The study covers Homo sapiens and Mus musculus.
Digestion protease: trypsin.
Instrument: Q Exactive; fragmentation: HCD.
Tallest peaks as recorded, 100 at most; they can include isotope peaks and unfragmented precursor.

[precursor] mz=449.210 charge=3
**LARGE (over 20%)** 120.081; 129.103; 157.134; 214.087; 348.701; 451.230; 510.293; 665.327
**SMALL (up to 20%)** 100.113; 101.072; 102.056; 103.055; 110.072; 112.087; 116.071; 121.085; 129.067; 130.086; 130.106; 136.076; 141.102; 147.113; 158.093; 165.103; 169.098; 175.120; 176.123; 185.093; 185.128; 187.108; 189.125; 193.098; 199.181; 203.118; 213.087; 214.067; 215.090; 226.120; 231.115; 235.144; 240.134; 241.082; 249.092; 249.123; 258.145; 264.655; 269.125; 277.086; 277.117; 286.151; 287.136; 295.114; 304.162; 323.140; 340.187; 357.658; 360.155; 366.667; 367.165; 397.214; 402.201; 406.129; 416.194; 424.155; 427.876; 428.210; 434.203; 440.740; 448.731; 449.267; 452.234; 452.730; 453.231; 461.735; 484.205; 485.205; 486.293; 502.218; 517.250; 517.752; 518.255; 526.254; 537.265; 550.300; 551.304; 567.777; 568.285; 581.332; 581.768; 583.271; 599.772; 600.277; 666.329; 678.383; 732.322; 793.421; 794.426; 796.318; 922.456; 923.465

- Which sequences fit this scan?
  {"FM[+15.9949]Q[+0.9840]EKDVFER": 0.99}

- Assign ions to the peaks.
  102.06 is imm. E, 112.09 is imm. R-NH3, 120.08 is imm. F, 121.09 is imm. F+i, 158.09 is y1-NH3, 175.12 is y1, 176.12 is y1+i, 226.12 is y3²⁺, 231.12 is b2-CH4SO, 240.13 is internal-EK-H2O, 249.09 is internal-M[+15.9949]Q[+0.9840]-CO, 249.12 is internal-FE-CO, 258.15 is internal-EK, 277.09 is internal-M[+15.9949]Q[+0.9840], 277.12 is internal-FE, 286.15 is y2-H2O, 287.14 is y2-NH3, 295.11 is b2, 304.16 is y2, 360.16 is b3-CH4SO, 397.21 is y6²⁺, 406.13 is internal-M[+15.9949]Q[+0.9840]E, 424.16 is b3, 427.88 is precursor-CH4SO³⁺, 428.21 is precursor-CH4SO³⁺+i, 434.20 is y3-NH3, 451.23 is y3, 452.23 is y3+i, 452.73 is y7-H2O²⁺, 453.23 is y7-H2O²⁺+i, 461.74 is y7²⁺, 502.22 is internal-Q[+0.9840]EKD, 517.25 is y8-H2O²⁺, 517.75 is y8-H2O²⁺+i, 518.26 is y8-H2O²⁺+2i, 526.25 is y8²⁺, 550.30 is y4, 551.30 is y4+i, 567.78 is y9-CH4SO²⁺, 599.77 is y9²⁺, 600.28 is y9²⁺+i, 665.33 is y5, 666.33 is y5+i, 732.32 is b6-CH4SO, 793.42 is y6, 794.43 is y6+i, 796.32 is b6, 922.46 is y7, 923.47 is y7+i

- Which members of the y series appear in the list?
  y1, y2, y3, y4, y5, y6, y7, y8 and y9.